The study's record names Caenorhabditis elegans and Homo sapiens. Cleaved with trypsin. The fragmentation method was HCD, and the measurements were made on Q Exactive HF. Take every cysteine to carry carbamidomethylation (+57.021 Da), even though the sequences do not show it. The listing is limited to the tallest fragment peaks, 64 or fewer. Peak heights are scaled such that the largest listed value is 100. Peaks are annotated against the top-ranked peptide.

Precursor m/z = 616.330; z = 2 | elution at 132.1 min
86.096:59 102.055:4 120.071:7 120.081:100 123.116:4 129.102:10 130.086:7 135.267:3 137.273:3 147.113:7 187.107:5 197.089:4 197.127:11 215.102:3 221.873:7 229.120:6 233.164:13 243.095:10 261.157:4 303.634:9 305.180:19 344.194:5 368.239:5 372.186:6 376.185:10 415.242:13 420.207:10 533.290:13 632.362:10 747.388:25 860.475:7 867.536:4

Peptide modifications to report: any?
Yes, as follows: cyclisation to pyroglutamate on the N-terminus.

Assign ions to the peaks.
y1 (147.113) | y3 (305.180) | y4 (420.207) | y5 (533.290) | y6 (632.362) | y7 (747.388) | y8 (860.475) | b3 (372.186) | y1-H2O (129.102) | y1-NH3 (130.086) | a2 (197.127) | a3 (344.194) | int DV-CO (187.107) | int DV (215.102) | int LD (229.120) | int LF-CO (233.164) | int LF (261.157) | int FLD (376.185) | Imm-L/I (86.096) | Imm-F (120.081)

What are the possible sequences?
[Gln->pyro-Glu]-QLFLDVLDGTK (confident)

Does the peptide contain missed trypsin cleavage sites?
Zero.

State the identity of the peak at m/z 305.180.
m/z 305.180: y3, the last 3 residues (GTK), charge 1+.

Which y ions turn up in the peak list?
y1, y3, y4, y5, y6, y7 and y8.

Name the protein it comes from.
Nucleoporin NUP188 (NUP188, Q5SRE5, Homo sapiens), residues 1131 to 1141.